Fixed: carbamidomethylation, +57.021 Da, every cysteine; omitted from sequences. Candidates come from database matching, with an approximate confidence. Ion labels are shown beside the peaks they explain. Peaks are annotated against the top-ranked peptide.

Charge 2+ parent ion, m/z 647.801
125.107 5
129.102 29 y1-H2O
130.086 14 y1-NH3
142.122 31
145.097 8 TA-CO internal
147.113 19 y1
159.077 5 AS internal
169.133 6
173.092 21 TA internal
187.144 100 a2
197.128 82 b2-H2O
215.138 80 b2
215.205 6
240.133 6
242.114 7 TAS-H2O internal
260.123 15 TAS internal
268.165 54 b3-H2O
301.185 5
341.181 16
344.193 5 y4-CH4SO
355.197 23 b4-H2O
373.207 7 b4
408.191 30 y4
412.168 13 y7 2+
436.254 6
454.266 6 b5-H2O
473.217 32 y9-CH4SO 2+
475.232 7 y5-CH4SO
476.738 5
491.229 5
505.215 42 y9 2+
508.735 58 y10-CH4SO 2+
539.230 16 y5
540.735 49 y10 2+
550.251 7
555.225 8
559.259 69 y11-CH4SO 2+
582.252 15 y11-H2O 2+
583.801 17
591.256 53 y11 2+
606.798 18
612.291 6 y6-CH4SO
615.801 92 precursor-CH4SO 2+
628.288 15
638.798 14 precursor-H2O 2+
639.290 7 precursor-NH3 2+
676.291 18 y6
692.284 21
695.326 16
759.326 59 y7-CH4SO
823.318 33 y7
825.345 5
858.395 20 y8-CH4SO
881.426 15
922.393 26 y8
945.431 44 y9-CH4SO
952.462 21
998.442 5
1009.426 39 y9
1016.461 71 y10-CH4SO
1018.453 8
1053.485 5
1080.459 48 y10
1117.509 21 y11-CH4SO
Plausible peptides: {"ITASVM(+15.99)HMGGM(+15.99)K": "60%", "ITASVMHM(+15.99)GGM(+15.99)K": "35%"}
The site of the modification is ambiguous.
Neutral mass: 1293.587 Da

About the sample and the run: Sample species: Nasonia vitripennis. Peptides were produced with trypsin as the protease. Acquisition was done on Q Exactive HF.